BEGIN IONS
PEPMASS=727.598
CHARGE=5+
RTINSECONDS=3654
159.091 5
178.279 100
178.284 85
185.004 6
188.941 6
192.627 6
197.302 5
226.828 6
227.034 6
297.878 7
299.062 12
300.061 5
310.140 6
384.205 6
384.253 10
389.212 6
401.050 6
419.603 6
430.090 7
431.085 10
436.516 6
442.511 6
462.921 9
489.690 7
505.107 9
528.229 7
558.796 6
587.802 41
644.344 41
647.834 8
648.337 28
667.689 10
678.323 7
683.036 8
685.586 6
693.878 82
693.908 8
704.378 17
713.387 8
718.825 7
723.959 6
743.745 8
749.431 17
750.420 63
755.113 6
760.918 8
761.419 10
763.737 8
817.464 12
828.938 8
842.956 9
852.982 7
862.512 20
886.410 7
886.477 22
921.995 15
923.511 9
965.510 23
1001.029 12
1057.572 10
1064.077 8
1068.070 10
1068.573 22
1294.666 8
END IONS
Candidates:
1. IIHTGVGAITESDIILASASNAIVIGFNVRPDGNAK	probable, 90%
Modified residues: none
Formula: C160H265N45O51
Calculated monoisotopic mass: 3632.9526 Da
Share of listed intensity explained: 51%
Bond coverage: 15 of 35
Protein match: Translation initiation factor IF-2 (infB, P17889)
Protein's organism: Bacillus subtilis
Precursor neutral mass: 3632.954 Da
Annotated peaks: y_4 at 389.212 | y_13 3+ at 462.921 | y_11 2+ at 587.802 | y_12 2+ at 644.344 | b_13 2+ at 647.834 | y_20 3+ at 667.689 | y_13 2+ at 693.878 | b_14 2+ at 704.378 | b_8 at 749.431 | y_14 2+ at 750.420 | b_15 2+ at 760.918 | b_15 2+ M+1 at 761.419 | b_16 2+ at 817.464 | y_16 2+ at 842.956 | b_17 2+ at 852.982 | b_9 at 862.512 | y_17 2+ at 886.477 | y_18 2+ at 921.995 | y_19 2+ at 965.510 | y_20 2+ at 1001.029 | y_21 2+ at 1057.572 | b_22 2+ at 1068.070 | b_22 2+ M+1 at 1068.573 | b_13 at 1294.666

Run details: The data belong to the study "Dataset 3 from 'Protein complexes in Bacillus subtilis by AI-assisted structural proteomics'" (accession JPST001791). Taxon: Bacillus subtilis subsp. subtilis str. 168. The sample: strain: 168; material: cells, soluble proteome; treatment: in-cell crosslinking with DSSO; extract: crosslinked peptides enriched by cation exchange and size exclusion chromatography. Proteolysis was carried out with trypsin. The data come from Orbitrap Fusion Lumos.